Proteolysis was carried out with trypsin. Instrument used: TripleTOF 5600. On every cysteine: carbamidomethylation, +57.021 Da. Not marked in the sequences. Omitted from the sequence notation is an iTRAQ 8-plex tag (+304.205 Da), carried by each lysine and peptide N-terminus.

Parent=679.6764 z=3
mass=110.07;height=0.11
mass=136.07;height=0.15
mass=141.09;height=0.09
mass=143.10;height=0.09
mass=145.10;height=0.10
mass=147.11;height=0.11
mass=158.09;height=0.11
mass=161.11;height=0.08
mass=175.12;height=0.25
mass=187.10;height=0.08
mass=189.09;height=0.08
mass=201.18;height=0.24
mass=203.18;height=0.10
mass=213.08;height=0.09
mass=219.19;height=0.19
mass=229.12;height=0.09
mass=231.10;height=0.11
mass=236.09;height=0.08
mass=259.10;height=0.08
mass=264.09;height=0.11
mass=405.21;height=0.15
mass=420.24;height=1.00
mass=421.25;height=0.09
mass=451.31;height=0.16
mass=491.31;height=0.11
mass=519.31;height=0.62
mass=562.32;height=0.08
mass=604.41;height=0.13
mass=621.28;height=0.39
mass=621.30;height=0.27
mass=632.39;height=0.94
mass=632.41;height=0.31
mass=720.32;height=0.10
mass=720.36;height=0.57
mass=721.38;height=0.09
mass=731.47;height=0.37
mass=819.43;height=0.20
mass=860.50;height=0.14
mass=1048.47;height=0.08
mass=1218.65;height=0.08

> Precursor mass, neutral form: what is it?
Take the m/z, subtract 1.00728, multiply what remains by 3, and you get 2036.007 Da.

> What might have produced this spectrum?
* DVLVEENDVVSETER	near certain

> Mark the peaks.
y1 = 175.12, y3 = 405.21, y5 = 621.28, y6 = 720.36, y7 = 819.43, b1 = 420.24, b2 = 519.31, b3 = 632.39, b4 = 731.47, b5 = 860.50, y1-NH3 = 158.09, a2 = 491.31, a3 = 604.41, int(ET-H2O) = 213.08, int(VE) = 229.12, int(ET) = 231.10

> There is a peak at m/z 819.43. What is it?
m/z: 819.43 | Ion: y7 | Description: the last 7 residues (VVSETER), charge 1+

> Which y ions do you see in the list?
y1, y3, y5, y6 and y7.

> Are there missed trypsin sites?
Zero.